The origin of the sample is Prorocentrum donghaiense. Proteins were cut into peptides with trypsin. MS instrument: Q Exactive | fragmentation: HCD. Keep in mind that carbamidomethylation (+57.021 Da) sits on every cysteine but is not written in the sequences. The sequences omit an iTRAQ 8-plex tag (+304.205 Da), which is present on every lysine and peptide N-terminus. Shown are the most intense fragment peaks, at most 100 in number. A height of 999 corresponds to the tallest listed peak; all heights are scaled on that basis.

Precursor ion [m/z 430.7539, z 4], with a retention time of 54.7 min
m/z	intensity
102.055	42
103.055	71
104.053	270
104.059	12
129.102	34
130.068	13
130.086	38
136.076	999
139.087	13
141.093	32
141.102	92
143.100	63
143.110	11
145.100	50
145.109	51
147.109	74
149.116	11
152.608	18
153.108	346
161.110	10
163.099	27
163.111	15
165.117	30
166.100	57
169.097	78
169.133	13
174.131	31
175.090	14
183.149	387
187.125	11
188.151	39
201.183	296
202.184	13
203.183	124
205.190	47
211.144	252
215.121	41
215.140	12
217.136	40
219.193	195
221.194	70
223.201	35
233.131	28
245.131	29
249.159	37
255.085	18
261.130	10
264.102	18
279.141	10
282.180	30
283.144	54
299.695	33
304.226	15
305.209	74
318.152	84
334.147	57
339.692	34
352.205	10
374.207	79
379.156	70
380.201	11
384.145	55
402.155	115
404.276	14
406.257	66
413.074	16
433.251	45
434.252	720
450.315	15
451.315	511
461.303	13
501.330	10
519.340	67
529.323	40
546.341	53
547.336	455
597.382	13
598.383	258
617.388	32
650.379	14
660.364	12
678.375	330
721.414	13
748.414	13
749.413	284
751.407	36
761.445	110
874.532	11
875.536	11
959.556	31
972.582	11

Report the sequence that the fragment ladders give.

Charge 4+ and m/z 430.7539 put the neutral mass of the precursor at 1718.986 Da.

Take water plus a proton (19.018) as the start and read the y series from the C-terminus:
y1 451.315: +432.297 = K(+304.21)
y2 598.383: +147.068 = F
y3 761.445: +163.062 = Y
y4 874.532: +113.087 = L/I
Spacing between the final y ion and MH+: 845.46 = a gap that this step does not resolve

The b ladder begins at 1.007 (a proton) and is read from the N-terminus:
b1 434.252: +433.245 = E with the terminal +304.21
b2 547.336: +113.084 = L/I
b3 678.375: +131.039 = M
b4 749.413: +71.038 = A
b6 959.556: +210.143 = perhaps L/I + P (order unknown)
What is left from the last b ion to MH+ less water: 742.43 = a gap that this step does not resolve

From b 749.413, y 874.532 and the neutral mass: 97.06 = P

Matched peptide: EIMAPLYFK. Calculated mass: 1718.989 Da. Caveat: nothing in these steps tells L from I.

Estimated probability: 99%
Identified fragments:
ion	m/z
imm(E)	102.055
imm(M)	104.053
imm(Y)	136.076
AP-28 internal	141.102
AP internal	169.097
PL-28 internal	183.149
PL internal	211.144
IM-28 internal	217.136
IM internal	245.131
APL internal	282.180
y2^2	299.695
cleaved tag	305.209
PLY internal	374.207
a1	406.257
b1	434.252
y1	451.315
a2	519.340
b2-18	529.323
b2	547.336
y2	598.383
a3	650.379
b3-18	660.364
b3	678.375
a4	721.414
b4	749.413
y3	761.445
y4	874.532
y4 iso1	875.536
b6	959.556